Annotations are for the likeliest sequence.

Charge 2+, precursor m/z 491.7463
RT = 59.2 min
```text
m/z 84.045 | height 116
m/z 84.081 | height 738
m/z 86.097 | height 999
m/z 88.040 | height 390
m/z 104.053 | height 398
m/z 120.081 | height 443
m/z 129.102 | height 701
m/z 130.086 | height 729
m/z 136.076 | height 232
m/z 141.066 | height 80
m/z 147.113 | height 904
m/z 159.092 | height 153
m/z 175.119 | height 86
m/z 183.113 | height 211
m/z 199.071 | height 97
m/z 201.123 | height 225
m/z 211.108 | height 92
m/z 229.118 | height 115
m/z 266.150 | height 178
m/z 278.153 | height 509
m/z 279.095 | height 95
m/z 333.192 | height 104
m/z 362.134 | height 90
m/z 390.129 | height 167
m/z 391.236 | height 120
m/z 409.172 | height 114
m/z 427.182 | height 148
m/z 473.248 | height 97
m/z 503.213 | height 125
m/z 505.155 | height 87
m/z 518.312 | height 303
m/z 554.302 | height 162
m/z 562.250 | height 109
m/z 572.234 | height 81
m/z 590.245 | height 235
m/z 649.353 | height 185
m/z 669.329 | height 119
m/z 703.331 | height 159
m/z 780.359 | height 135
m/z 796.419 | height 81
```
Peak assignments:
| m/z | ion |
|---|---|
| 86.097 | immonium L/I |
| 120.081 | immonium F |
| 104.053 | immonium M |
| 88.040 | immonium D |
| 518.312 | y4 |
| 649.353 | y5 |
| 175.119 | y1 |
| 796.419 | y6 |
Leading candidate: ADFMMVLR
Chance of being right: 98%
Alternative assignments: none
Modified residues: none | Theoretical neutral mass: 981.4776 Da | Precursor error: +0.5 ppm | Share of listed intensity explained: 29% | Bonds covered: 4 of 7 | Residues the ladder does not order: A1-D2, M5-L7

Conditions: The specimen is from Drosophila melanogaster. Recorded for this sample: material: flight muscle. Proteins were proteolysed with trypsin. The mass spectrometer used was Q Exactive HF, with HCD as the fragmentation method.